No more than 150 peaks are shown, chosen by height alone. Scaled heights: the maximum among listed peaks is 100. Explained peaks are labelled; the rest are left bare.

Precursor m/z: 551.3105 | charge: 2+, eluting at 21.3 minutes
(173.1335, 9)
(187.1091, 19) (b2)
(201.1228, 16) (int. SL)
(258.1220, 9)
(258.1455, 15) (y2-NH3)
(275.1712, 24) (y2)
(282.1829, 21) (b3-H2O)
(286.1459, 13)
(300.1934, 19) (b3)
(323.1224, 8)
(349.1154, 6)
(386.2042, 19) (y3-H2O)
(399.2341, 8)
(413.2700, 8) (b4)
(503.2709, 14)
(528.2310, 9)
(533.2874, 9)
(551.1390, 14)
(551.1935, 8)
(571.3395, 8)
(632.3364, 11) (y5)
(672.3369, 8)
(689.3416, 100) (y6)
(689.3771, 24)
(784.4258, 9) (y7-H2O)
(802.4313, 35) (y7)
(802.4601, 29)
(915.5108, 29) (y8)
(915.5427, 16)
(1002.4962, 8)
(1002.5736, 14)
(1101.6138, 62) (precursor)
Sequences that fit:
  VSLLGEVEQK - 99%
Modified residues: none
Error: -1.2 ppm
Explained intensity: 64%
Bond coverage: 5 of 9
Observed mass: 1100.606 Da
Cleavage: one end was not made by the enzyme

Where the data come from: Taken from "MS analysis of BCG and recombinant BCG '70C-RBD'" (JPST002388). Recorded for this sample: organism: Mycobacterium bovis BCG; medium: Sauton medium; extract: SDS-PAGE gel band, in-gel trypsin digest. Digestion of the proteins employed trypsin. The instrument in this experiment was TripleTOF 5600.